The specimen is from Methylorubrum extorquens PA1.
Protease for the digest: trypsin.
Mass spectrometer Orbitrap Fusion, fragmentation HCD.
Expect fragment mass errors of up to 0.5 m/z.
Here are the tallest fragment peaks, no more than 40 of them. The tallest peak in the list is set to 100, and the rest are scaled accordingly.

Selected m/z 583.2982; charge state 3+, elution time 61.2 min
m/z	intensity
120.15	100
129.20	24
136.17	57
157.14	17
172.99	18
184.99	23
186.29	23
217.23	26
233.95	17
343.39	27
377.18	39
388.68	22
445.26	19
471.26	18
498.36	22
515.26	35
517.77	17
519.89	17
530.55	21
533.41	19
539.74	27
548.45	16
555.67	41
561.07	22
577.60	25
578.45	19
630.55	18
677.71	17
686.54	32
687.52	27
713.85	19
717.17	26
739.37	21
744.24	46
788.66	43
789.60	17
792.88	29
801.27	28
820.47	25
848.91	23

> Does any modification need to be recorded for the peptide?
No modifications to list.

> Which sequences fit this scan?
* FNDLYGHLTGDQVLR (prob. 99%)

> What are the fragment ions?
  120.15 Imm-F
  136.17 Imm-Y
  157.14 y1-H2O
  377.18 b3
  498.36 y4-NH3
  515.26 y4
  519.89 y9 2+
  548.45 y10 2+
  577.60 precursor-H2O 3+
  630.55 y5
  686.54 y12 2+
  744.24 y13 2+
  788.66 y7
  789.60 y7 isotope
  801.27 y14 2+